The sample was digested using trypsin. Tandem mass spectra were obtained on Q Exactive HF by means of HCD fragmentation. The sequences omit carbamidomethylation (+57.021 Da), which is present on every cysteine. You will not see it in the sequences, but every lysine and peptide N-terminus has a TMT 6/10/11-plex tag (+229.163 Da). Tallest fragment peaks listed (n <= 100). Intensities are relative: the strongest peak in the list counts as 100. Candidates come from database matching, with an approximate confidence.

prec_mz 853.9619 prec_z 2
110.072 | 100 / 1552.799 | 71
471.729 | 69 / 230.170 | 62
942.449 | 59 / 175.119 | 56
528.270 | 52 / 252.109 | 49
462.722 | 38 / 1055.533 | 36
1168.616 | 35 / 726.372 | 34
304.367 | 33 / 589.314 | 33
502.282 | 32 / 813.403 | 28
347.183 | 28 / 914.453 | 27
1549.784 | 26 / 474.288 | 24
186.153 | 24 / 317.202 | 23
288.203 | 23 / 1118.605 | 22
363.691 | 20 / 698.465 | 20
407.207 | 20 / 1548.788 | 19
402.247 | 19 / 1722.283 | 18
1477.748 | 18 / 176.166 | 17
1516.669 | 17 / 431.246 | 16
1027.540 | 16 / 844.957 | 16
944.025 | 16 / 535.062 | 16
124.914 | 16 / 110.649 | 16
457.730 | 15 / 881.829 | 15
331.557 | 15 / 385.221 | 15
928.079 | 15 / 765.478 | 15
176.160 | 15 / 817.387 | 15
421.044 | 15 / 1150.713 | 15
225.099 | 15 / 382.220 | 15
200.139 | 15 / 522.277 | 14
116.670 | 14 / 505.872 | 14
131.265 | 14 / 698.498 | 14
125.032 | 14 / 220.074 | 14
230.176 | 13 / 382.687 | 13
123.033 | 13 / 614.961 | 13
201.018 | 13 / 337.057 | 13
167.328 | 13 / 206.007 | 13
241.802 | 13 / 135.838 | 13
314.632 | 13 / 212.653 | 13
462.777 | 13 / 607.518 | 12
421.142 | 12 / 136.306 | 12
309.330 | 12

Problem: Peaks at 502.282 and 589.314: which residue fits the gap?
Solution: Peak-to-peak difference 87.032; matches serine (S), residue mass 87.032.

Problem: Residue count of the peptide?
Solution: 14 residues in total.

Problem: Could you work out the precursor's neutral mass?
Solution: It comes to 1705.909 Da, via (m/z − 1.00728) × 2.

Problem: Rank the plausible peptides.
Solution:
* SGGASHSELIHNLR 0.99

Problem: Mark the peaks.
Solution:
imm(H) 110.072
y1 175.119
int(SH) 225.099
intact tag 230.170
int(HN) 252.109
y2 288.203
b1 317.202
y3-NH3 385.221
y3 402.247
b7++ 407.207
b3 431.246
b8-H2O++ 462.722
b8++ 471.729
a4 474.288
b4 502.282
y4-NH3 522.277
b9++ 528.270
b5 589.314
b6 726.372
y6 765.478
b7 813.403
p-H2O++ 844.957
a8 914.453
b8 942.449
a9 1027.540
b9 1055.533
y9 1118.605
b10 1168.616